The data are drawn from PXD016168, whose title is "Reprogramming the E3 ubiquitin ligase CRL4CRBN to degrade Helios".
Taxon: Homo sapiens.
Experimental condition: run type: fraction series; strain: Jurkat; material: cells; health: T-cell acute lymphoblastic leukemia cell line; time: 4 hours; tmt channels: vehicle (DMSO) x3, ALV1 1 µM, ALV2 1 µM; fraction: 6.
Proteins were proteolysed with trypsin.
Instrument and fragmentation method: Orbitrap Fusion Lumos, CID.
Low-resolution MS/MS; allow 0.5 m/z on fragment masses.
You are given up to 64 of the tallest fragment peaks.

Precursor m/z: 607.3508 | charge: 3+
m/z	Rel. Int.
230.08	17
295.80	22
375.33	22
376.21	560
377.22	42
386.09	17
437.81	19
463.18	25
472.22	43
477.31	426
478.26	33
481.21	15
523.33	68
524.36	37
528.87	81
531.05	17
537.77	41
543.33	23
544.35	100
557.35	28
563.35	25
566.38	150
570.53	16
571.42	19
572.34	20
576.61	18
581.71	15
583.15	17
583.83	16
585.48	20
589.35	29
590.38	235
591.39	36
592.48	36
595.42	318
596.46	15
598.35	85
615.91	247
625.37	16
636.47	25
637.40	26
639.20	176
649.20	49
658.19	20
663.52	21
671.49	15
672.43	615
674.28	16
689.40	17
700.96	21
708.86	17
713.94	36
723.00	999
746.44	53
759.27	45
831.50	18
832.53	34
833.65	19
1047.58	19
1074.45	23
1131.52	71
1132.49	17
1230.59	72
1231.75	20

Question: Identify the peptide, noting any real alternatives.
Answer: NPSSPLYTTLGVITK[TMT6plex], near certain, 99%

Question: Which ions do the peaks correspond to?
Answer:
y3^2 295.80
y1 376.21
y1+i 377.22
b4 386.09
y2 477.31
y2+i 478.26
b10-H2O^2 528.87
b10^2 537.77
b11-H2O^2 557.35
b11^2 566.38
y3-H2O 572.34
y3 590.38
y3+i 591.39
b12^2 615.91
b13^2 672.43
b14-H2O^2 713.94
b14^2 723.00
y5 746.44
b7 759.27
b10 1074.45
b11 1131.52
b11+i 1132.49
b12 1230.59
b12+i 1231.75

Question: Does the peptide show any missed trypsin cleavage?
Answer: No site was missed.

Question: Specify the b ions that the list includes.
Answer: b4, b7, b10, b11, b12, b13 and b14.

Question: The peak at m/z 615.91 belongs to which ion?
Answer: Ion b12^2 is the peak at m/z 615.91: the first 12 residues (NPSSPLYTTLGV), charge 2+.